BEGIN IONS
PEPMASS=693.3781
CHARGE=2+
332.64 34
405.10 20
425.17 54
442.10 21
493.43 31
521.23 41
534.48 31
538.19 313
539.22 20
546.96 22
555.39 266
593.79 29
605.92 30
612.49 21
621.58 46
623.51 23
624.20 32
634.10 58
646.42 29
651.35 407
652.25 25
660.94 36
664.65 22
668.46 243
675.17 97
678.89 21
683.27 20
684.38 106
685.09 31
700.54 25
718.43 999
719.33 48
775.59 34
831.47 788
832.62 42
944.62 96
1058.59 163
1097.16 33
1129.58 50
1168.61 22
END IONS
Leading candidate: (+57.02)-GAAANIIPSSTGAAK (45%)
Interpreted peaks: 534.48 y6, 621.58 y7, 718.43 y8, 831.47 y9, 944.62 y10, 1058.59 y11, 1129.58 y12, 442.10 b5, 555.39 b6, 668.46 b7, 1168.61 b13, 700.54 y8-H2O, 425.17 b5-NH3, 538.19 b6-NH3, 651.35 b7-NH3, 684.38 p-H2O²⁺, 539.22 b6-NH3 iso1, 652.25 b7-NH3 iso1, 719.33 y8 iso1, 832.62 y9 iso1

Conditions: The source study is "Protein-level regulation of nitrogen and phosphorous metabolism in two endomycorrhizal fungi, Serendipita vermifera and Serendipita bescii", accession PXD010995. Origin (species): Serendipita vermifera MAFF 305830. Sample conditions: method: 2D LC-MS/MS, LTQ Orbitrap. Proteins were digested with trypsin. Fragment masses are of low resolution, good to about 0.5 m/z.